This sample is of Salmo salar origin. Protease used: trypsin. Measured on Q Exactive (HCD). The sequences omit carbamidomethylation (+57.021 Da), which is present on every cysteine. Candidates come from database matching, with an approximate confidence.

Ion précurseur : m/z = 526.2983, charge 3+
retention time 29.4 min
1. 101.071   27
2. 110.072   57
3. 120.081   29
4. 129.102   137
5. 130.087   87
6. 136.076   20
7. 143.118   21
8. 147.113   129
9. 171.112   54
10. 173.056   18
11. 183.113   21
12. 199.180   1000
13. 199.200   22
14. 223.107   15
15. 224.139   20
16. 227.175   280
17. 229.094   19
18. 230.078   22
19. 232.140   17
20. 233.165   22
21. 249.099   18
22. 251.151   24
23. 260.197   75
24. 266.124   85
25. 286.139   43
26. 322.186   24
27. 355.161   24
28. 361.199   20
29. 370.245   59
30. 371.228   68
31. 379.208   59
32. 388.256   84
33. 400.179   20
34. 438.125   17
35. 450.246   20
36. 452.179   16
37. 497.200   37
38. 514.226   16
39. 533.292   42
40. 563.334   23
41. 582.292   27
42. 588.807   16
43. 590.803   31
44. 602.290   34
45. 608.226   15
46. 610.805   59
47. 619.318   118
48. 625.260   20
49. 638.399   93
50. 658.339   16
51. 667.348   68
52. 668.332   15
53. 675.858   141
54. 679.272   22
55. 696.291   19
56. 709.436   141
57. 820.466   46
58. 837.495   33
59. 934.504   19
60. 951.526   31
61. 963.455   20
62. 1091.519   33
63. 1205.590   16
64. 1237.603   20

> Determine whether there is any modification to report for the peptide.
None.

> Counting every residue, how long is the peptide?
14 amino acid residues.

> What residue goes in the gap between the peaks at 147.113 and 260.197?
For a gap of 113.084, the match is leucine or isoleucine (L/I), with residue mass 113.084.

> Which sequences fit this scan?
LILGDNNQALHQLK (0.99)

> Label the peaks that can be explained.
199.180 is a2 | 227.175 is b2 | 675.858 is y12²⁺ | 709.436 is y6 | 129.102 is y1-H2O | 147.113 is y1 | 619.318 is y11²⁺ | 638.399 is y5 | 130.087 is y1-NH3 | 266.124 is int(HQ) | 388.256 is y3 | 260.197 is y2 | 371.228 is y3-NH3 | 667.348 is y12-NH3²⁺ | 379.208 is int(LHQ) | 610.805 is y11-NH3²⁺ | 370.245 is y3-H2O | 110.072 is imm. H | 171.112 is int(LG) | 820.466 is y7-NH3 | 286.139 is int(LGD) | 533.292 is y9²⁺ | 837.495 is y7 | 590.803 is y10²⁺ | 101.071 is imm. Q | 582.292 is y10-NH3²⁺ | 251.151 is int(LH) | 322.186 is int(ALH) | 230.078 is int(DN) | 143.118 is int(LG-CO) | 450.246 is int(QALH) | 229.094 is int(NN) | 934.504 is y8-NH3 | 173.056 is int(GD)

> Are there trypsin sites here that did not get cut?
No site was missed.

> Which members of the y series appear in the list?
y1, y2, y3, y5, y6, y7, y9, y10, y11 and y12.

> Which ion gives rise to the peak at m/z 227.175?
At m/z 227.175 the ion is b2, which denotes the first 2 residues (LI), charge 1+.

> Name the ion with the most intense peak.
Ion: a2. m/z: 199.180. Corresponds to the first 2 residues (LI), charge 1+, minus CO.